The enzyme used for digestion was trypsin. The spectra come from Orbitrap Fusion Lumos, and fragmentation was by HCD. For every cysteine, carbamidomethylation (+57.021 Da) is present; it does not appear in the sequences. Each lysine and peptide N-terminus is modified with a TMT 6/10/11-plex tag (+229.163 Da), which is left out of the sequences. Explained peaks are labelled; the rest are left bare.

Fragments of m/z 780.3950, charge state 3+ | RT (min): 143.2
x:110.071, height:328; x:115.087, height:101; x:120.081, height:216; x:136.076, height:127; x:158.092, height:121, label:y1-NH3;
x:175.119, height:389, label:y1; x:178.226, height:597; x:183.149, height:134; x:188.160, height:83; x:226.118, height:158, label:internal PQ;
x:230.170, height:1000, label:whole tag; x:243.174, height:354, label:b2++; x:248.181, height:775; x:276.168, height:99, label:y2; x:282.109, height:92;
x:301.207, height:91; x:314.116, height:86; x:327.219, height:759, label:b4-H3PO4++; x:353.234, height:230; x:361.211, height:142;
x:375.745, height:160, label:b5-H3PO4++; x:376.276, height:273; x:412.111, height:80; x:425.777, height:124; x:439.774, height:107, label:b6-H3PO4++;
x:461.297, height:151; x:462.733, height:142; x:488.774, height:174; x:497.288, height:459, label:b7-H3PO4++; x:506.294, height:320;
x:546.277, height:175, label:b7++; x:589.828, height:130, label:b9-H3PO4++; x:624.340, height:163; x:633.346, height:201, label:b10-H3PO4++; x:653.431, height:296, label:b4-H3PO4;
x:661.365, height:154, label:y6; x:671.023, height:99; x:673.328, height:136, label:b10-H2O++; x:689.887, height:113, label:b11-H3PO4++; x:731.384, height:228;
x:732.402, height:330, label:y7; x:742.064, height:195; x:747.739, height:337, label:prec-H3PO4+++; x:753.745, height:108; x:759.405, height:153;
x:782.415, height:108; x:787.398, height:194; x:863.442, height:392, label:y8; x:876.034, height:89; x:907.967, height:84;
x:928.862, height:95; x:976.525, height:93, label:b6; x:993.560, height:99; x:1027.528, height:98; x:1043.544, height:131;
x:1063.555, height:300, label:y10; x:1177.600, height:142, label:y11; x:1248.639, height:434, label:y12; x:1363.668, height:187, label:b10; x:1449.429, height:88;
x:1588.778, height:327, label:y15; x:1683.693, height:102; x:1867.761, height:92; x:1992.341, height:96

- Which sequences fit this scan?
  VRVS[Phospho]PQDANSLMANGTLTR (99%)

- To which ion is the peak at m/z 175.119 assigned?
  The identity of the m/z 175.119 peak is y1: the last residue (R), charge 1+.

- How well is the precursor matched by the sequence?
  Using the theoretical m/z of 780.3962, one obtains an error of -1.5 ppm.